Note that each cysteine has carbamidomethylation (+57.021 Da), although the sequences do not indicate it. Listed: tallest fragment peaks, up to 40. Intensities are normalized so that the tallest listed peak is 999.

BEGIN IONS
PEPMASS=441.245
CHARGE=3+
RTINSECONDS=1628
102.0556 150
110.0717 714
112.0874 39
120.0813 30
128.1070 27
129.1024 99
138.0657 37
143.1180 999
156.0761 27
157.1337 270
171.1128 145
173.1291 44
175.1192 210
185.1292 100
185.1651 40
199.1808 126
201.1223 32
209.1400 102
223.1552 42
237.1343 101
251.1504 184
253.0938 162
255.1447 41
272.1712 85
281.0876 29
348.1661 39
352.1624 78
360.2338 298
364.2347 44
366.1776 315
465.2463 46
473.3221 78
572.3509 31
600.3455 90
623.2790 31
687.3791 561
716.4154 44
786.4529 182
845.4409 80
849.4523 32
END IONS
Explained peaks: [(175.1192, "y1 +R"), (272.1712, "y2 +P"), (600.3455, "y6"), (687.3791, "y7 +S"), (786.4529, "y8 +V"), (171.1128, "b2 +AV"), (255.1447, "y2-17"), (143.1180, "a2"), (209.1400, "HV-28 internal"), (237.1343, "HV internal"), (253.0938, "DH internal"), (352.1624, "DHV internal"), (366.1776, "IDH internal"), (465.2463, "VIDH internal"), (110.0717, "imm(H)"), (112.0874, "imm(R-17)")]
Best match: AVIDHVSGGTLPR
Estimated probability: 0.99
Other candidates: none in contention
Matched intensity: 67% | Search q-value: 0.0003 | Stretches of unproven order: A1-V2, I3-H5, G8-L11
Probable second peptide in the scan: LLHLENELGKR (3+), giving y3 360.2338, b3 364.2347, y4 473.3221, b7 849.4523

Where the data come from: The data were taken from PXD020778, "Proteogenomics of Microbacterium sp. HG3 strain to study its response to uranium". Species: Microbacterium sp. Recorded for this sample: strain: HG3. enzyme=trypsin. Data acquired on Q Exactive HF.